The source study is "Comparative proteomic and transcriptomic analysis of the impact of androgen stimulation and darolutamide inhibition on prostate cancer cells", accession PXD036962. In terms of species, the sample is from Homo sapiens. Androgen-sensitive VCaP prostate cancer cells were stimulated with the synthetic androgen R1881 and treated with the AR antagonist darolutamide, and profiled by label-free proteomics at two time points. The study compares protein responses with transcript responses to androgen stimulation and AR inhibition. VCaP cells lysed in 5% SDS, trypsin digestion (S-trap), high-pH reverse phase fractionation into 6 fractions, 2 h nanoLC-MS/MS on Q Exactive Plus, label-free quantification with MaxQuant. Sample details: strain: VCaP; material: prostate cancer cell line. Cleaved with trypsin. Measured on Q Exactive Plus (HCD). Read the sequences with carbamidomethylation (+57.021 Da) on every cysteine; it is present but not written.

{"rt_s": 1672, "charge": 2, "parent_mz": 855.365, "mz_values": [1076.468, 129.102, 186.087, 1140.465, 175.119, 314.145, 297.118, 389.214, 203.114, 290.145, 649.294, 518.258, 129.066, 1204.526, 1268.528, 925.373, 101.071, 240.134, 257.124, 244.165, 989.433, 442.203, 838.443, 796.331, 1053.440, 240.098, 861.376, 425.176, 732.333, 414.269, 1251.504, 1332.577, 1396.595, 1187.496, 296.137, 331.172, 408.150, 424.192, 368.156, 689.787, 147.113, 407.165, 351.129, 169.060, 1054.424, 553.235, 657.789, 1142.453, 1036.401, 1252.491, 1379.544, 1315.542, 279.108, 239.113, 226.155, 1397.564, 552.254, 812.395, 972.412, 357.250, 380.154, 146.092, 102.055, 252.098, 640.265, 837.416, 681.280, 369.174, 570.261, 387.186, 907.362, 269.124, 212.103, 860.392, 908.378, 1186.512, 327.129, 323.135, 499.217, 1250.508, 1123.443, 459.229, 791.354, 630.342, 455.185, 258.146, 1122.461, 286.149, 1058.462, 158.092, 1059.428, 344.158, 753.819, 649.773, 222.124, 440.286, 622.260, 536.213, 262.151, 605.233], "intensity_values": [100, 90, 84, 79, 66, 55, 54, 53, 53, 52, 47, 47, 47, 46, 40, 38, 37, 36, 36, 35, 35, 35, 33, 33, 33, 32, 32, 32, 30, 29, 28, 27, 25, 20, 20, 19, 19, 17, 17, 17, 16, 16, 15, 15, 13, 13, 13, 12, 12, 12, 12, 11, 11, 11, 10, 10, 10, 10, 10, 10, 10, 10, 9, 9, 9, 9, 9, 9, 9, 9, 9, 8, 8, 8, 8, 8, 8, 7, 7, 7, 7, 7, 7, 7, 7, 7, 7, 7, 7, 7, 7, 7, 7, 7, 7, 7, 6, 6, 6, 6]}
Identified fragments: 175.119 = y(1) +R, 290.145 = y(2) +D, 389.214 = y(3) +V, 518.258 = y(4) +E, 649.294 = y(5) +M, 796.331 = y(6) +M[Oxidation], 925.373 = y(7) +E, 1053.440 = y(8) +Q, 1140.465 = y(9) +S, 1268.528 = y(10) +Q, 129.066 = b(2) +GA, 186.087 = b(3) +G, 314.145 = b(4) +Q, 442.203 = b(5) +Q, 570.261 = b(6) +Q, 732.333 = y(6)-CH4SO, 861.376 = y(7)-CH4SO, 907.362 = y(7)-H2O, 989.433 = y(8)-CH4SO, 1036.401 = y(8)-NH3, 1076.468 = y(9)-CH4SO, 1122.461 = y(9)-H2O, 1123.443 = y(9)-NH3, 1204.526 = y(10)-CH4SO, 1250.508 = y(10)-H2O, 1251.504 = y(10)-NH3, 1332.577 = y(11)-CH4SO, 1379.544 = y(11)-NH3, 689.787 = y(11)-H2O++, 753.819 = y(12)-H2O++, 296.137 = b(4)-H2O, 297.118 = b(4)-NH3, 424.192 = b(5)-H2O, 425.176 = b(5)-NH3, 552.254 = b(6)-H2O, 553.235 = b(6)-NH3, 640.265 = b(7)-NH3, 101.071 = a(2), 158.092 = a(3), 286.149 = a(4), 257.124 = internal QQ, 344.158 = internal QQS, 102.055 = immonium E
Possible peptides:
  GAGQQQSQEM[Oxidation]MEVDR 95%
Theoretical neutral mass: 1708.7145 Da; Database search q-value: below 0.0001; Protein match: Protein phosphatase 1 regulatory subunit 7 (PPP1R7, Q15435); Organism: Homo sapiens